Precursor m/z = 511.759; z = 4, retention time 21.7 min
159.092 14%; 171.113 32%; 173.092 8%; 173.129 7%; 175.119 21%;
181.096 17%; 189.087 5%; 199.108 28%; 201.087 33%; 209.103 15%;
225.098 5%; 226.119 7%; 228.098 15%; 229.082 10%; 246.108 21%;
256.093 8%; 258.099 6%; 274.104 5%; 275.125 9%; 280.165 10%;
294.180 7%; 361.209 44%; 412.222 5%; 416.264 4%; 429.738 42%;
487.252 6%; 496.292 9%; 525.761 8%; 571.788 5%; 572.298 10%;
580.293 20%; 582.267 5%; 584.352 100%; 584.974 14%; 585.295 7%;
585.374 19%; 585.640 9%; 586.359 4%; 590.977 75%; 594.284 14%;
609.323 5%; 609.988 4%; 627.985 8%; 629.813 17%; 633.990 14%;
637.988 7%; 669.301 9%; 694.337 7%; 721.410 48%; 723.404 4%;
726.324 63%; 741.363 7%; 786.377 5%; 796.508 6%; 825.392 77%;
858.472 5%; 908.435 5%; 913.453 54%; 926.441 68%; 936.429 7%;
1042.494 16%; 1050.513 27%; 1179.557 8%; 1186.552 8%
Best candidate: (cam)-SEGGRIEVWDHHAPQLR, 55% / SE(cam)GGRIEVWDHHAPQLR, 15%
Precursor neutral mass: 2043.007 Da
Fragment ions (top candidate):
imm(W): 159.092
y1: 175.119
int. HA: 209.103
int. PQ: 226.119
a2: 246.108
b2-H2O: 256.093
b2: 274.104
int. HH: 275.125
y6 2+: 361.209
y3: 416.264
y7 2+: 429.738
y8 2+: 487.252
y4-NH3: 496.292
y9 2+: 580.293
y5: 584.352
y15 3+: 590.977
y16 3+: 633.990
y6: 721.410
b7: 786.377
y7: 858.472
b16-H2O 2+: 926.441
b10: 1186.552

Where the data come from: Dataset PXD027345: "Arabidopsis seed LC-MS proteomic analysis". Organism of origin: Arabidopsis thaliana. The sample: strain: Columbia-0; material: germinating seeds; genotype: wild type; extract: total protein, chloroform/methanol precipitation, tryptic digest. Proteolytic enzyme: trypsin. Fragmentation: HCD; instrument: Q Exactive HF.